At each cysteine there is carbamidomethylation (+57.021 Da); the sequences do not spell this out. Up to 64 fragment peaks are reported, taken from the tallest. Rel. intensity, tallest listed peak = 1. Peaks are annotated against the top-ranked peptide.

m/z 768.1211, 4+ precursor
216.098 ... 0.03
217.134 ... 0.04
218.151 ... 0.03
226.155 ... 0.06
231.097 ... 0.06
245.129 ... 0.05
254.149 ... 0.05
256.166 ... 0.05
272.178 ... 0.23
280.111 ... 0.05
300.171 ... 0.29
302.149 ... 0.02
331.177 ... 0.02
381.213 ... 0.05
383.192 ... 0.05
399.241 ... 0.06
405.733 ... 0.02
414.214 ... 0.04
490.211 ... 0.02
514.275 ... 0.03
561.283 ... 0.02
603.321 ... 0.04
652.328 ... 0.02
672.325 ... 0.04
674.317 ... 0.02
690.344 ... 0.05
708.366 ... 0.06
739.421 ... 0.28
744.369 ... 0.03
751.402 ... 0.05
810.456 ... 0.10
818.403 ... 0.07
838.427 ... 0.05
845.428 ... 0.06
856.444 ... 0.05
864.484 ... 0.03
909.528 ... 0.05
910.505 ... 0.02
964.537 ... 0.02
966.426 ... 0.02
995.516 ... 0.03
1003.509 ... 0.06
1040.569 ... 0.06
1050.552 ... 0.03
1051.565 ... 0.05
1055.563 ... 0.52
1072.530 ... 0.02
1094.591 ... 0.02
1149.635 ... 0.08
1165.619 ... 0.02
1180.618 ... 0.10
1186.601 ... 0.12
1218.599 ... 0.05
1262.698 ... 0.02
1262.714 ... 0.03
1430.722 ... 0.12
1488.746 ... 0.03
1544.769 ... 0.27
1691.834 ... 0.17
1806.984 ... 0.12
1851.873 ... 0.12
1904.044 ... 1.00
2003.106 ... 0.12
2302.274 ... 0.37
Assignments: y2 at 218.151, y3 at 381.213, y6 at 708.366, y7 at 845.428, y9 at 1055.563, y10 at 1186.601, y12 at 1430.722, y13(2+) at 744.369, y14 at 1544.769, y15 at 1691.834, y16 at 1851.873, b8 at 856.444, b9 at 1003.509, b11 at 1218.599, b3-H2O at 254.149, b4-H2O at 383.192, b8-H2O at 838.427, b10-H2O at 1072.530, internal-GPF at 302.149, internal-PKETFS at 690.344
Best candidate: GITEPKETFSQCFGGPFMPLHAQQYAK, 99%
Mods: only the fixed ones | Calculated monoisotopic mass: 3068.4524 Da | Precursor mass error: +0.9 ppm | Backbone bonds with an ion: 13 of 26 | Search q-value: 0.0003 | Measured neutral mass: 3068.455 Da

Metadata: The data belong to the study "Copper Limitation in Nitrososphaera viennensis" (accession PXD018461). Sampled organism(s): Nitrososphaera viennensis EN76. Sample conditions: strain: EN76; material: cells; treatment: copper limitation (TETA chelator); time: 13 days; extract: TRIzol protein extract. Proteolysis was carried out with trypsin. Measurements were performed with Q Exactive Plus as the instrument. Charge deconvolution was applied to those fragments whose charge was readable.